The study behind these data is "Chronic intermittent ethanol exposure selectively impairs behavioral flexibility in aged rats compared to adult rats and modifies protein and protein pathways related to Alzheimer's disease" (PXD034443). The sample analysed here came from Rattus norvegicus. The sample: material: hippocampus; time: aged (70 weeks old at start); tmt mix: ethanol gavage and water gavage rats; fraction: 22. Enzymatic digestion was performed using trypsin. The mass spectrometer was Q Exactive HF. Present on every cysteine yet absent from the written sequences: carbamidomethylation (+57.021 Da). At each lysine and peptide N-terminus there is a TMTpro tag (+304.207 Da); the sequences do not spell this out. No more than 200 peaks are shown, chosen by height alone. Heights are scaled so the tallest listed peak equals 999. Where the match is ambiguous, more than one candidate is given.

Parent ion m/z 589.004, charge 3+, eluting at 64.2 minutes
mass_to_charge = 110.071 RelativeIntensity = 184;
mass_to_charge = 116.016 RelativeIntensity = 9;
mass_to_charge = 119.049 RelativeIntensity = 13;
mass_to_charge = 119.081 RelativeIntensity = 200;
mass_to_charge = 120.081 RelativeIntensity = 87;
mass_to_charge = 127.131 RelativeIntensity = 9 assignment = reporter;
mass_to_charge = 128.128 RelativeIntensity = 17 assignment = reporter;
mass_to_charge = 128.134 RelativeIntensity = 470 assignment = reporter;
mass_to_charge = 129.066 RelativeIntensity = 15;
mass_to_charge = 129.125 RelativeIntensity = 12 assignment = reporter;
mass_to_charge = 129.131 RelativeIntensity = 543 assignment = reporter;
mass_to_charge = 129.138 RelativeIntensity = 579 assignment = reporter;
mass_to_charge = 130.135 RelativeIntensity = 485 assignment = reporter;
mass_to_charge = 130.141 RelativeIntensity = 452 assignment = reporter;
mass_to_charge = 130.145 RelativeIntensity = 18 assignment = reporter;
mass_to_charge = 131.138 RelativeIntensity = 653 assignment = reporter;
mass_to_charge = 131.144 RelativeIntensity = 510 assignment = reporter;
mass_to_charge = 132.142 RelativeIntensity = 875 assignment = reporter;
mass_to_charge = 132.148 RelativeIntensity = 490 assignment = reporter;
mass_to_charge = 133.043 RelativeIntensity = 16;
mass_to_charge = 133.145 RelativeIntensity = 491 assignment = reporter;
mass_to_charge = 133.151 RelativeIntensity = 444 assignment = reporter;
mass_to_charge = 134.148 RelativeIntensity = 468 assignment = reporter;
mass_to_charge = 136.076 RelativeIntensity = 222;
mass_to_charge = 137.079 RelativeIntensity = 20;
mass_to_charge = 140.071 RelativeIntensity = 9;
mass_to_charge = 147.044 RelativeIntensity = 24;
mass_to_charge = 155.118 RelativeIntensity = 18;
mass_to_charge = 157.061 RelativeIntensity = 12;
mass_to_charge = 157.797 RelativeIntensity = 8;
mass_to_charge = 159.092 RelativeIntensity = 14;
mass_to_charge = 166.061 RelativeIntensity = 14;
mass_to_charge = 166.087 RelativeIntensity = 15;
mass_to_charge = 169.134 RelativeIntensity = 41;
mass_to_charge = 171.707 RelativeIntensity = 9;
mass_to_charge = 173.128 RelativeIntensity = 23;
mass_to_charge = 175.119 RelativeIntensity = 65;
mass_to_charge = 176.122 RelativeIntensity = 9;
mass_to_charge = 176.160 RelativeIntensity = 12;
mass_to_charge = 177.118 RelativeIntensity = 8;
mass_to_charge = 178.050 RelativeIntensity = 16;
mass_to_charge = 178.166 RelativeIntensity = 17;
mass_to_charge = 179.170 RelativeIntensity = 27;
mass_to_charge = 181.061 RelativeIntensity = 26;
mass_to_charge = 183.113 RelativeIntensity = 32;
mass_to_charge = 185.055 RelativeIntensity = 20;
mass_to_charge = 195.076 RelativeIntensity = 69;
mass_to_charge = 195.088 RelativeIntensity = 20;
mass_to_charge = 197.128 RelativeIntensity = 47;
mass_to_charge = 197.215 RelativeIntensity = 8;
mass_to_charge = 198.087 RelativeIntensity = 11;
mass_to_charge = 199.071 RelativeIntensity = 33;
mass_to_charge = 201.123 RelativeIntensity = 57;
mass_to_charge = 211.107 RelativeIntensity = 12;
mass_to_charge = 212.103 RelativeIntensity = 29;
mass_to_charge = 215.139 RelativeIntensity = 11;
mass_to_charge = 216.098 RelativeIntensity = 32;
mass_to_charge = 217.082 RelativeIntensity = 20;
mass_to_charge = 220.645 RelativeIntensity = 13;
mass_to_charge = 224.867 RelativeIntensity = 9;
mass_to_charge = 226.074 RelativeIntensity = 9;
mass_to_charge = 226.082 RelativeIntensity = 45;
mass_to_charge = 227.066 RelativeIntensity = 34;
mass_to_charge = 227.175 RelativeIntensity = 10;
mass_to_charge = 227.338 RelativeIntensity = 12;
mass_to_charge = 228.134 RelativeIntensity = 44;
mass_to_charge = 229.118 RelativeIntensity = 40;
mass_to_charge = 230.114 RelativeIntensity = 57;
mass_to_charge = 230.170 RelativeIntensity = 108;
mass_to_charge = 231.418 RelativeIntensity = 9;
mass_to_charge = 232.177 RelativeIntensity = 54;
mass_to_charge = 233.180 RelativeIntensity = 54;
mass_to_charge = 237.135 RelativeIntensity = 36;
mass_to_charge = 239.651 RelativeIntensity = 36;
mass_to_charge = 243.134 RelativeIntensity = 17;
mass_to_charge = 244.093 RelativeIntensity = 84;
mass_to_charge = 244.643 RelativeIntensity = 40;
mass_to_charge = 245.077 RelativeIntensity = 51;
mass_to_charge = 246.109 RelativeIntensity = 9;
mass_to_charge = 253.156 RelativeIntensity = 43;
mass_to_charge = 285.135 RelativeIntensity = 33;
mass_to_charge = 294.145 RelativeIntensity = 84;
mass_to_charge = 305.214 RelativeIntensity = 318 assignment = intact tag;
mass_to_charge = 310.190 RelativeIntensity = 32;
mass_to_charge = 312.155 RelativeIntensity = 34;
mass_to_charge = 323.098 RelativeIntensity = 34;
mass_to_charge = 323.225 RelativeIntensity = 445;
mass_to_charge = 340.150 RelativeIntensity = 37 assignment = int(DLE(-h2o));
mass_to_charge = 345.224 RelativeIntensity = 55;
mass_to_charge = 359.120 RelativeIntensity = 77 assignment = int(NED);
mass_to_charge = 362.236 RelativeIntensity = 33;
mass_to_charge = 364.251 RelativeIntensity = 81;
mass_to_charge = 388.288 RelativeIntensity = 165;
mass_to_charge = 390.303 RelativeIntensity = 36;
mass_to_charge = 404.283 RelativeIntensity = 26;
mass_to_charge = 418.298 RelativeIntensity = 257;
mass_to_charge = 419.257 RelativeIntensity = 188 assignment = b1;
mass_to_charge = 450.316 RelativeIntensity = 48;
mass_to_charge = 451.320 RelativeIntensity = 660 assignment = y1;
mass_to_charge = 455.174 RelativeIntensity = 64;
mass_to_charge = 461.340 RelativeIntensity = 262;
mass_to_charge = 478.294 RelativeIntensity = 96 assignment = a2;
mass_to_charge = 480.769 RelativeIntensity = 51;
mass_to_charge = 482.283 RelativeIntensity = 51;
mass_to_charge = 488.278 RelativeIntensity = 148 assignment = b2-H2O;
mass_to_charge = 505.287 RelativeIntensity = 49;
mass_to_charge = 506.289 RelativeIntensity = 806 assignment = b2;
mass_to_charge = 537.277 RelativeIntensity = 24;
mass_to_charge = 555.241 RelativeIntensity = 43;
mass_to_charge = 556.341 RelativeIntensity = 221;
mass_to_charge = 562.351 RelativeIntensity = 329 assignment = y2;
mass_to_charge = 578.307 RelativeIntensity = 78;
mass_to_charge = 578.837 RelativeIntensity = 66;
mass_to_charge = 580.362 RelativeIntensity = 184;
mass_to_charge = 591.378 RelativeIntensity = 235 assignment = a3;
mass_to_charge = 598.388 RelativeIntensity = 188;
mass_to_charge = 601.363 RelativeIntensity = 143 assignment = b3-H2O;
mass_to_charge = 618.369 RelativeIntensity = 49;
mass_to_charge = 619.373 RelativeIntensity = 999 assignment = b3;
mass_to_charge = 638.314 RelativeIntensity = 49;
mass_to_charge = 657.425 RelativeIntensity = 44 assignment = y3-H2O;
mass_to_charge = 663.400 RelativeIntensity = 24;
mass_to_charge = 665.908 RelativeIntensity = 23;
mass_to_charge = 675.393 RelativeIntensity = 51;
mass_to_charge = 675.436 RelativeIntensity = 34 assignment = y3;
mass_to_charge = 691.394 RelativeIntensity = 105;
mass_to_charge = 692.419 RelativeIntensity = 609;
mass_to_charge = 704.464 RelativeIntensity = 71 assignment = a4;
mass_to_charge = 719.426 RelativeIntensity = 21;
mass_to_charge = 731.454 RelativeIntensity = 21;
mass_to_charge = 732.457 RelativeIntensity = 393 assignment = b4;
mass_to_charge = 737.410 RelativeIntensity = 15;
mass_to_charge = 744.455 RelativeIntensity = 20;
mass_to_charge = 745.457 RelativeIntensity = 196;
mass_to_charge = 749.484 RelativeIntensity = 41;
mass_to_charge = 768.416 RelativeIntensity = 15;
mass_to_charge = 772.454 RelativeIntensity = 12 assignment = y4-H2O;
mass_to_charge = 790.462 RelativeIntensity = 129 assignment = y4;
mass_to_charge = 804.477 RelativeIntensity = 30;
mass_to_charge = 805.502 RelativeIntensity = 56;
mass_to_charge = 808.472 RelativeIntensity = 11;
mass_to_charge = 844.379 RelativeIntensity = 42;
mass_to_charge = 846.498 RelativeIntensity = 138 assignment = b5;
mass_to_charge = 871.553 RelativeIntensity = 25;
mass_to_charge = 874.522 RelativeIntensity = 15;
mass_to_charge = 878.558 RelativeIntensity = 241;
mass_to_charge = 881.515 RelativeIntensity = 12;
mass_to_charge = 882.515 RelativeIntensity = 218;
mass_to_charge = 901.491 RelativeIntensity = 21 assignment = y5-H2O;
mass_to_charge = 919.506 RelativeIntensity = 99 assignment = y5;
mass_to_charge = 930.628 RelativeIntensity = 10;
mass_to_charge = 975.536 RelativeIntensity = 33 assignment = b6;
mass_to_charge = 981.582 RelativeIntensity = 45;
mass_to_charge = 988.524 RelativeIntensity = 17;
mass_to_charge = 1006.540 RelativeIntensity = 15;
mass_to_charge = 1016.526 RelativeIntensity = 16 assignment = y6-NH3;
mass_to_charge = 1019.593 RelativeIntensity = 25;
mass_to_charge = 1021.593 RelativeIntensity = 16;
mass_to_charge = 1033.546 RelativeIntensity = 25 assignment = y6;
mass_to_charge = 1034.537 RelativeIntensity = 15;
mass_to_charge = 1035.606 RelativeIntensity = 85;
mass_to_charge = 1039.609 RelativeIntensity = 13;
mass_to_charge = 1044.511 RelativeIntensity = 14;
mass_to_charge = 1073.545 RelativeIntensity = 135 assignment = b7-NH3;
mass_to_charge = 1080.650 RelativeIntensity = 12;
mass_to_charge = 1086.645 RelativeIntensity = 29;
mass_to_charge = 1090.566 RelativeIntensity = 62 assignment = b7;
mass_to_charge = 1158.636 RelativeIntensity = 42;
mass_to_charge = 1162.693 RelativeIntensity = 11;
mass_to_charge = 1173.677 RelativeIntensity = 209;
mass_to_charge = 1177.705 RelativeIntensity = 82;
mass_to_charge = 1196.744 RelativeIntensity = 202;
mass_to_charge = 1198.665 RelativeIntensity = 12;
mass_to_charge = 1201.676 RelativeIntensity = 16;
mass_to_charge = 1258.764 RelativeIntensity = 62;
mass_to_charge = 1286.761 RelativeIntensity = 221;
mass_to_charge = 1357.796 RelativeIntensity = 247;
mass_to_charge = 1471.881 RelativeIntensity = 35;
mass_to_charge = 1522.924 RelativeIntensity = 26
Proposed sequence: NSLLNEDLE(-h2o)K
Conf.: 55%
Runners-up: NSLLNED(-h2o)LEK, probability 5%
Same sequence; the site is what is uncertain.
Precursor neutral mass: 1763.990 Da